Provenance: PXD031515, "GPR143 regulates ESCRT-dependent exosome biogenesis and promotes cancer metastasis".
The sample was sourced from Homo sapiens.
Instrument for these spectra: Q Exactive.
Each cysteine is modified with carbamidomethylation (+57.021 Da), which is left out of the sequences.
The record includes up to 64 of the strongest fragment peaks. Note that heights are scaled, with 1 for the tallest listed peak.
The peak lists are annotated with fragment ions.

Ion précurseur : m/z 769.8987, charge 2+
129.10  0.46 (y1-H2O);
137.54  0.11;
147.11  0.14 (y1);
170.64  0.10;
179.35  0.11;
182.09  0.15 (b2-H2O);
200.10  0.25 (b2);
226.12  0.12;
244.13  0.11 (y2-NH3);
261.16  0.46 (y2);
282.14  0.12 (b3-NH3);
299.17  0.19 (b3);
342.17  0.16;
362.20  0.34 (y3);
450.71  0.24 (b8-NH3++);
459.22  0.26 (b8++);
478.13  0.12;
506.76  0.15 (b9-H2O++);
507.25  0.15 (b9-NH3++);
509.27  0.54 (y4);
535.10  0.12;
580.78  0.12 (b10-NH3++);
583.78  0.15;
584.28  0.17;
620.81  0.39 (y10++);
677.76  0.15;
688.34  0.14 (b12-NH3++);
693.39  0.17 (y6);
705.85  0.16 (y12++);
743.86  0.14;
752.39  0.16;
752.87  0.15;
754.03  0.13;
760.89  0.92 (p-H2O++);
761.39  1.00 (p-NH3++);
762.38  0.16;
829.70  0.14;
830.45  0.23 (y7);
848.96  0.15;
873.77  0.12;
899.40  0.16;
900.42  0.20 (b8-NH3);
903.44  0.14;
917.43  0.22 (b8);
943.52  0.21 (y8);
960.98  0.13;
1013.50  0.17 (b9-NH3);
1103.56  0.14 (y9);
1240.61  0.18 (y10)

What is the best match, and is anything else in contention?
- QAVHCIHAIFTNK, confident, 99%

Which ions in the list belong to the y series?
y1, y2, y3, y4, y6, y7, y8, y9, y10 and y12.

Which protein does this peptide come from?
Sister chromatid cohesion protein PDS5 homolog A (PDS5A, Q29RF7), residues 738 to 750.